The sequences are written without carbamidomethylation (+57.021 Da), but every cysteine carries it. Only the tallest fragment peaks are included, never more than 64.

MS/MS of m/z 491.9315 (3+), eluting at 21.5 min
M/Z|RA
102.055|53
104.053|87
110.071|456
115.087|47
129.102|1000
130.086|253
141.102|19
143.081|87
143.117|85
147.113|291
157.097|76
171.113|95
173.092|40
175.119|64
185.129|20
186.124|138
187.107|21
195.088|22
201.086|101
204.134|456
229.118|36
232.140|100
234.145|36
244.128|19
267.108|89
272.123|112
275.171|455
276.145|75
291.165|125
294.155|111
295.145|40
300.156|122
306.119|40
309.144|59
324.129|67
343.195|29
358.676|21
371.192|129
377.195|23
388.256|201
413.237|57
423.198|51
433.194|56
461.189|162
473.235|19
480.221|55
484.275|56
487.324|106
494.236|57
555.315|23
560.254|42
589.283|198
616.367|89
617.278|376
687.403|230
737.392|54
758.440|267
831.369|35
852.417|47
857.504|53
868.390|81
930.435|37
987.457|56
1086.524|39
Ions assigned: 147.113 [y1 +K] | 204.134 [y2 +G] | 275.171 [y3 +A] | 388.256 [y4 +I] | 487.324 [y5 +V] | 616.367 [y6 +E] | 687.403 [y7 +A] | 758.440 [y8 +A] | 857.504 [y9 +V] | 157.097 [b2 +GV] | 294.155 [b3 +H] | 423.198 [b4 +E] | 480.221 [b5 +G] | 617.278 [b6 +H] | 309.144 [b6++] | 358.676 [b7++ +V] | 987.457 [b10 +AAE] | 494.236 [b10++] | 1086.524 [b11 +V] | 130.086 [y1-NH3] | 186.124 [y2-H2O] | 187.107 [y2-NH3] | 276.145 [b3-H2O] | 129.102 [a2] | 589.283 [a6] | 737.392 [prec++] | 115.087 [internal AA-CO] | 143.081 [internal AA] | 143.117 [internal VA-CO] | 171.113 [internal VA] | 173.092 [internal AE-CO] | 185.129 [internal IA] | 195.088 [internal GH] | 201.086 [internal AE] | 229.118 [internal EV] | 267.108 [internal HE] | 272.123 [internal AAE] | 300.156 [internal AEV] | 306.119 [internal HEG-H2O] | 324.129 [internal HEG] | 371.192 [internal VAAE] | 413.237 [internal AEVI] | 461.189 [internal HEGH] | 102.055 [Imm-E] | 110.071 [Imm-H]
Interpretation: GVHEGHVAAEVIAGK - 99%
PTMs: none; Formula: C64H104N20O20; Precursor error: -0.6 ppm; Matched intensity: 88%; Backbone bonds with an ion: 13 of 14; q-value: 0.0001; From protein: Dihydrolipoyl dehydrogenase (lpdA, P0A9P2); Protein's organism: Escherichia coli; Measured neutral mass: 1472.773 Da; Order not shown by the fragments: G1-V2

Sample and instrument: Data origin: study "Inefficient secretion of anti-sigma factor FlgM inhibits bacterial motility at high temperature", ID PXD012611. The analysed material came from Escherichia coli. Sample details: run type: fraction series; material: cells; pool: peptides of all growth temperatures (37°C and 42°C); extract: high pH reversed-phase peptide fraction. Proteins were cut into peptides with trypsin. Instrument of acquisition: Q Exactive.